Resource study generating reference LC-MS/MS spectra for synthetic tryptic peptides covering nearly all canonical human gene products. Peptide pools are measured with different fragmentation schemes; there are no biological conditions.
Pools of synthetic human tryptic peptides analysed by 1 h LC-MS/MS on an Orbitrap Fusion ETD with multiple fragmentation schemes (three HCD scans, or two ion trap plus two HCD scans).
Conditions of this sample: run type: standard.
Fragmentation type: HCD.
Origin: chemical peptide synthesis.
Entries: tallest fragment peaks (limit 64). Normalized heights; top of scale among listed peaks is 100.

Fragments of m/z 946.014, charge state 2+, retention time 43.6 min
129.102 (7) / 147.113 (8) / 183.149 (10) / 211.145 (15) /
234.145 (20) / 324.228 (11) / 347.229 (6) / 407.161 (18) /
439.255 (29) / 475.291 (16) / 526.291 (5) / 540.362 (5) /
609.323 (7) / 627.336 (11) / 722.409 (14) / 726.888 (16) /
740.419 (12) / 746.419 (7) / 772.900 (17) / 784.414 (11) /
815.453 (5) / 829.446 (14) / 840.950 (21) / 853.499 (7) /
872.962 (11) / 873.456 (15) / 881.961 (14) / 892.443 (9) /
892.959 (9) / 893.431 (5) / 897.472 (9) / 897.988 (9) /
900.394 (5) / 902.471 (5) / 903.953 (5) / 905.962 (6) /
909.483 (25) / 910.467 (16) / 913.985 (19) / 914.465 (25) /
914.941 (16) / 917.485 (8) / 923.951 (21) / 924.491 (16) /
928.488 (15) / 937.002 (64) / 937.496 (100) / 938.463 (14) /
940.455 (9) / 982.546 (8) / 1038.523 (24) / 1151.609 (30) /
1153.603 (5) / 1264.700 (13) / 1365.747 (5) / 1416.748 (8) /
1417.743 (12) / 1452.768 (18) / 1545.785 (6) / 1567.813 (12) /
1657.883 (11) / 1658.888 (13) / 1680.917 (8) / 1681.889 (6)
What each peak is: y1-18 at 129.102, y1 at 147.113, a2 at 183.149, b2 at 211.145, y2 at 234.145, b3 at 324.228, y3 at 347.229, b4 at 439.255, y4 at 475.291, b5 at 526.291, b6-18 at 609.323, b6 at 627.336, b7-18 at 722.409, y12(2+) at 726.888, b7 at 740.419, y6 at 746.419, b13(2+) at 772.900, y13(2+) at 784.414, b14(2+) at 829.446, y14(2+) at 840.950, b8 at 853.499, b15(2+) at 872.962, y7-17 at 892.443, y15(2+) at 897.472, y7 at 909.483, precursor-18(2+) at 937.002, precursor-17(2+) at 937.496, b9 at 982.546, y8 at 1038.523, y9 at 1151.609, y10 at 1264.700, y11 at 1365.747, b12 at 1416.748, b12 M+1 at 1417.743, y12 at 1452.768, y13 at 1567.813, b14 at 1657.883, b14 M+1 at 1658.888
Proposed sequence: PLLDSTILEYRDQISK (secure)
Theoretical neutral mass: 1890.0098 Da
Share of listed intensity explained: 69%